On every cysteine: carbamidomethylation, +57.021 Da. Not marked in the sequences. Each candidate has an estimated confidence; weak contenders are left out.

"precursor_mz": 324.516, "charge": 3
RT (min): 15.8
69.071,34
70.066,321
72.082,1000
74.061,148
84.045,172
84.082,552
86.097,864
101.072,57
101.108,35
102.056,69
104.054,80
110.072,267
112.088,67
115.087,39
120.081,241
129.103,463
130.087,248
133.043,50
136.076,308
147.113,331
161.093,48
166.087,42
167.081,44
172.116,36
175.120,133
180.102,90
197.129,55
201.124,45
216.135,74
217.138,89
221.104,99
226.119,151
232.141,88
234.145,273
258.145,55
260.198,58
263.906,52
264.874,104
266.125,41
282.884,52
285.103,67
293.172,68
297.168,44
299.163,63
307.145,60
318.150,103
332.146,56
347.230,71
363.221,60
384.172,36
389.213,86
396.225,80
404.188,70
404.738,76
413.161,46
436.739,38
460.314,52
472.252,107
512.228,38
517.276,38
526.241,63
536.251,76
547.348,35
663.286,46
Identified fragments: 147.11 (y1), 74.06 (y1++), 234.15 (y2), 347.23 (y3), 460.31 (y4), 363.22 (y6++), 436.74 (y7++), 384.17 (b3), 512.23 (b4), 129.10 (y1-H2O), 130.09 (y1-NH3), 216.14 (y2-H2O), 404.74 (y7-CH4SO++), 201.12 (int IS), 266.13 (int HQ), 285.10 (int M[+15.9949]H), 413.16 (int M[+15.9949]HQ), 72.08 (Imm-V), 84.05 (Imm-Q-NH3), 84.08 (Imm-K-NH3), 86.10 (Imm-L/I), 101.07 (Imm-Q), 101.11 (Imm-K), 104.05 (Imm-M), 110.07 (Imm-H)
Peptide matches:
#1 VM[+15.9949]HQIISK | very high
Modified residues: oxidation on M2 | Chemical formula: C42H74N12O12S | Theoretical neutral mass: 970.5270 Da | Cleavages seen: 7 of 7 | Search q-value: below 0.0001 | Protein: Rho GTPase-activating protein 45 (ARHGAP45, Q92619) | Location: 160-167 | Species: Homo sapiens | Precursor neutral mass: 970.526 Da | Stretches of unproven order: none

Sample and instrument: The sample was obtained from Homo sapiens. Experimental condition: time: 7 h; method: label-free. The proteins were cleaved with trypsin. Fragment ions were generated by HCD.